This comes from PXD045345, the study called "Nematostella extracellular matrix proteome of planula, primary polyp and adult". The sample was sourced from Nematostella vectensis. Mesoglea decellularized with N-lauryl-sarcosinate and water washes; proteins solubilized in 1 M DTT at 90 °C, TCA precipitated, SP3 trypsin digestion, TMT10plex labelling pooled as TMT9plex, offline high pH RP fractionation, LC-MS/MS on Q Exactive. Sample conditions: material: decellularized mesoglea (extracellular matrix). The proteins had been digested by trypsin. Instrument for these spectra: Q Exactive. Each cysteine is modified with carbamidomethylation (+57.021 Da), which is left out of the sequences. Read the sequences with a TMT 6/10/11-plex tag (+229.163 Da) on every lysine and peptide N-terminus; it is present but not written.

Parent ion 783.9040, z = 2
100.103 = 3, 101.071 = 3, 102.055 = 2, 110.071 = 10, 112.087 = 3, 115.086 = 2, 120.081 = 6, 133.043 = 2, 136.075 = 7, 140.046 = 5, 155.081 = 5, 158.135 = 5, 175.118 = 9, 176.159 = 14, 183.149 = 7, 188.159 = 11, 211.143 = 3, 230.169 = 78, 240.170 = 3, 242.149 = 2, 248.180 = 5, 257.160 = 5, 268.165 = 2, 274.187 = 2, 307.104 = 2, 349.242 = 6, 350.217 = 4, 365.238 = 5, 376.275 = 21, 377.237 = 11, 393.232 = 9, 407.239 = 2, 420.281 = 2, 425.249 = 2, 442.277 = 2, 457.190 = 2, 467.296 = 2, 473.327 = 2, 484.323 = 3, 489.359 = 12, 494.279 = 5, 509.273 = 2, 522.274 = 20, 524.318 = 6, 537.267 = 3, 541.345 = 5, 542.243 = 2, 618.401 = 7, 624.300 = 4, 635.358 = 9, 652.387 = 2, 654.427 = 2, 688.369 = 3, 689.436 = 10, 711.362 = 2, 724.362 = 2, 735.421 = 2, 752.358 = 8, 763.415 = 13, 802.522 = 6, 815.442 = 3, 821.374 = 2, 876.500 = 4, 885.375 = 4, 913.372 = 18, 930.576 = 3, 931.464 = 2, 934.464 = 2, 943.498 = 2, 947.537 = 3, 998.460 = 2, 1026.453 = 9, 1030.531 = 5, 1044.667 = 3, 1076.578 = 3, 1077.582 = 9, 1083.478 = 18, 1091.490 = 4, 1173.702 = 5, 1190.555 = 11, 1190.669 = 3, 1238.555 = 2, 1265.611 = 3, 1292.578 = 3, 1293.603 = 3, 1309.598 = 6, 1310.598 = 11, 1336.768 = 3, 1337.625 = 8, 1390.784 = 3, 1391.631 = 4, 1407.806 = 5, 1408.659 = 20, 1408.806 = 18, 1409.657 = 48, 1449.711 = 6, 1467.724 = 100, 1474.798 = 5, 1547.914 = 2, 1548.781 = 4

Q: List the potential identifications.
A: FCSQ[Deamidated]CIGPIRV
ID confidence: confident, 99%
Runners-up: n/a

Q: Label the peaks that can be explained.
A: 112.087 is immonium R-17 | 120.081 is immonium F | 133.043 is immonium C(cam) | 230.169 is cleaved tag | 257.160 is y2-17 | 274.187 is y2 | 349.242 is a1 | 377.237 is b1 | 467.296 is y4-17 | 484.323 is y4 | 509.273 is a2 | 524.318 is y5-17 | 537.267 is b2 | 541.345 is y5 | 624.300 is b3 | 654.427 is y6 | 885.375 is a5 | 913.372 is b5 | 943.498 is y8 | 998.460 is a6 | 1026.453 is b6 | 1030.531 is y9 | 1083.478 is b7 | 1190.555 is y10 | 1265.611 is a9 | 1293.603 is b9 | 1449.711 is b10

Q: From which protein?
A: ShKT domain-containing protein (NEMVEDRAFT_v1g241092, A7RW24), residues 121 to 131.

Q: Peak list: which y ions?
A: y2, y4, y5, y6, y8, y9 and y10.

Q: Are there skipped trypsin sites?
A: The sequence shows 1: after R10.